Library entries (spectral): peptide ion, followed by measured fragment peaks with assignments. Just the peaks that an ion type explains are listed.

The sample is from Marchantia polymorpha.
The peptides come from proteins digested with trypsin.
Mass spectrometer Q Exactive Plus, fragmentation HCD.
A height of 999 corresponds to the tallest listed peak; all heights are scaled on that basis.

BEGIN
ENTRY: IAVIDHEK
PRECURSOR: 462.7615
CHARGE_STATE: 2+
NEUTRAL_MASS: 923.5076
- (102.0551 : 63) (immonium E)
- (110.0715 : 422) (immonium H)
- (129.1022 : 103) (y1-H2O)
- (130.0860 : 40) (y1-NH3)
- (143.1178 : 102) (internal AV-CO)
- (147.1124 : 64) (y1)
- (157.1333 : 724) (a2)
- (171.1122 : 66) (internal AV)
- (185.1282 : 907) (b2)
- (253.0930 : 53) (internal DH)
- (258.1445 : 52) (y2-H2O)
- (267.1085 : 91) (internal HE)
- (276.1550 : 74) (y2)
- (284.1957 : 89) (b3)
- (366.1752 : 60) (internal IDH)
- (370.6996 : 171) (y6^2)
- (382.1352 : 73) (internal DHE)
- (406.2176 : 88) (y7^2)
- (413.2132 : 317) (y3)
- (465.2454 : 89) (internal VIDH)
- (495.2173 : 73) (internal IDHE)
- (510.2264 : 48) (y4-H2O)
- (528.2405 : 389) (y4)
- (623.3137 : 60) (y5-H2O)
- (641.3249 : 507) (y5)
- (722.3790 : 75) (y6-H2O)
- (740.3922 : 999) (y6)
- (793.4128 : 60) (y7-H2O)
- (811.4284 : 774) (y7)
END
Confidence: 99%

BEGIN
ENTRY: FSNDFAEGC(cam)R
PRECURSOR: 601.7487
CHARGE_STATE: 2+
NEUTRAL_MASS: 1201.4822
- (120.0808 : 999) (immonium F)
- (175.1188 : 245) (y1)
- (207.1124 : 291) (a2)
- (235.1071 : 153) (b2)
- (317.1096 : 93) (internal SND)
- (377.1454 : 50) (internal NDF)
- (392.1694 : 255) (y3)
- (464.1792 : 113) (b4)
- (503.2075 : 91) (y4-H2O)
- (521.2119 : 257) (y4)
- (592.2499 : 460) (y5)
- (739.3190 : 337) (y6)
- (854.3441 : 179) (y7)
- (951.3575 : 63) (y8-NH3)
- (968.3870 : 278) (y8)
- (1055.4199 : 236) (y9)
END
Confidence: 99%

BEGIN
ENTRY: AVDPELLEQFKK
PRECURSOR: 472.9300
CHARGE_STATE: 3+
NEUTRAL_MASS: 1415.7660
- (102.0552 : 80) (immonium E)
- (120.0808 : 180) (immonium F)
- (129.1021 : 248) (y1-H2O)
- (130.0863 : 128) (y1-NH3)
- (143.1176 : 999) (a2)
- (147.1125 : 270) (y1)
- (171.1125 : 301) (b2)
- (275.2069 : 63) (y2)
- (286.1393 : 52) (b3)
- (340.1859 : 70) (internal PEL)
- (342.1289 : 239) (internal DPE)
- (371.1920 : 39) (internal LEQ)
- (377.8832 : 47) (y9^3)
- (422.2738 : 63) (y3)
- (455.2136 : 97) (internal DPEL)
- (508.7912 : 60) (y8-H2O^2)
- (550.3321 : 62) (y4)
- (566.3229 : 577) (y9^2)
- (623.8360 : 169) (y10^2)
- (679.3743 : 162) (y5)
- (792.4576 : 263) (y6)
- (905.5434 : 234) (y7)
- (1016.5667 : 38) (y8-H2O)
- (1034.5867 : 105) (y8)
END
Confidence: 99%

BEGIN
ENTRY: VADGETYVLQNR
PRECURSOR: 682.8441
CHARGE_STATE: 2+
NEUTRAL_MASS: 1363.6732
- (102.0551 : 37) (immonium E)
- (136.0751 : 43) (immonium Y)
- (143.1177 : 627) (a2)
- (171.1125 : 514) (b2)
- (173.0555 : 44) (internal DG)
- (175.1187 : 131) (y1)
- (187.0710 : 125) (internal AD)
- (244.0923 : 72) (internal ADG)
- (270.1069 : 44) (internal GET-H2O)
- (284.0877 : 39) (internal DGE-H2O)
- (286.1387 : 202) (b3)
- (288.1178 : 43) (internal GET)
- (289.1609 : 164) (y2)
- (302.0972 : 181) (internal DGE)
- (343.1610 : 58) (b4)
- (373.1335 : 109) (internal ADGE)
- (400.1935 : 47) (y3-NH3)
- (403.1445 : 50) (internal DGET)
- (417.2196 : 321) (y3)
- (444.2069 : 69) (a5)
- (472.2030 : 71) (b5)
- (513.2754 : 36) (y4-NH3)
- (530.3039 : 663) (y4)
- (555.2411 : 47) (b6-H2O)
- (573.2501 : 37) (b6)
- (588.7864 : 67) (y10-H2O^2)
- (629.3720 : 566) (y5)
- (718.2986 : 52) (b7-H2O)
- (736.3134 : 49) (b7)
- (792.4354 : 665) (y6)
- (893.4823 : 999) (y7)
- (1022.5286 : 196) (y8)
- (1062.5251 : 35) (y9-NH3)
- (1079.5455 : 403) (y9)
- (1194.5731 : 758) (y10)
- (1265.6118 : 187) (y11)
END
Confidence: 99%

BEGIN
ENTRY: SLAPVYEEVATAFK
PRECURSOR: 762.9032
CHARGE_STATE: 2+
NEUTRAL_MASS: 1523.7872
- (102.0553 : 50) (immonium E)
- (120.0807 : 248) (immonium F)
- (129.1023 : 152) (y1-H2O)
- (130.0861 : 86) (y1-NH3)
- (136.0755 : 95) (immonium Y)
- (141.1021 : 80) (internal AP-CO)
- (147.1128 : 240) (y1)
- (169.0971 : 178) (internal AP)
- (169.1332 : 673) (internal PV-CO)
- (173.1279 : 578) (a2)
- (197.1282 : 507) (internal PV)
- (201.1231 : 940) (b2)
- (229.1173 : 64) (internal EV)
- (268.1654 : 73) (internal APV)
- (272.1596 : 167) (b3)
- (294.1804 : 105) (y2)
- (320.1606 : 314) (internal TAF)
- (360.1909 : 93) (internal PVY)
- (365.2162 : 68) (y3)
- (369.2141 : 60) (b4)
- (391.1942 : 87) (internal ATAF)
- (466.2671 : 135) (y4)
- (468.2770 : 53) (b5)
- (489.2325 : 74) (internal PVYE)
- (537.3086 : 129) (y5)
- (618.2784 : 46) (internal PVYEE)
- (627.3239 : 848) (y11^2)
- (636.3691 : 104) (y6)
- (662.8369 : 107) (y12^2)
- (717.3401 : 46) (internal PVYEEV)
- (765.4125 : 192) (y7)
- (871.4101 : 52) (b8-H2O)
- (894.4562 : 301) (y8)
- (1039.5084 : 57) (y9-H2O)
- (1057.5177 : 999) (y9)
- (1156.5861 : 242) (y10)
- (1253.6417 : 544) (y11)
END
Confidence: 99%